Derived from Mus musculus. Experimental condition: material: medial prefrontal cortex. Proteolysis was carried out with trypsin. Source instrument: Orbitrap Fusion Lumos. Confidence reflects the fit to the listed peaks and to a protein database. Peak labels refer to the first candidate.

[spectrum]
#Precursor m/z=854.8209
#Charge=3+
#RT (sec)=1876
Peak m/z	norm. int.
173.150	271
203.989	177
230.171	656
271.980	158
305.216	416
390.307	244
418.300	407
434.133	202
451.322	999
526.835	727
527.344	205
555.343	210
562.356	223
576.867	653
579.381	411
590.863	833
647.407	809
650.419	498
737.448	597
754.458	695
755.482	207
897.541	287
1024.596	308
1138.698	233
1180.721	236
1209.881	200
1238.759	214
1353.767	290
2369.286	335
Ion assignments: y1 at 451.322, y2 at 579.381, y3 at 650.419, y4 at 737.448, b1 at 418.300, b4++ at 526.835, b5++ at 555.343, b6 at 1180.721, b6++ at 590.863, b7++ at 647.407, b9++ at 754.458, y2-NH3 at 562.356, a1 at 390.307, internal-DC(cam)GT at 434.133, tag ion at 305.216
Candidate sequences:
  (tmtpro)-LK(tmtpro)SDGALVDC(cam)GTSAQK(tmtpro) (high)
Mods: a TMTpro tag on the N-terminus, a TMTpro tag on K2, carbamidomethylation on C10 and a TMTpro tag on K16
Molecular formula: C91[13C]21H191N23[15N]6O35S
Calculated mass: 2561.4305 Da
Error: +4.1 ppm
Explained intensity: 64%
Cleavages seen: 10 of 15
Measured neutral mass: 2561.441 Da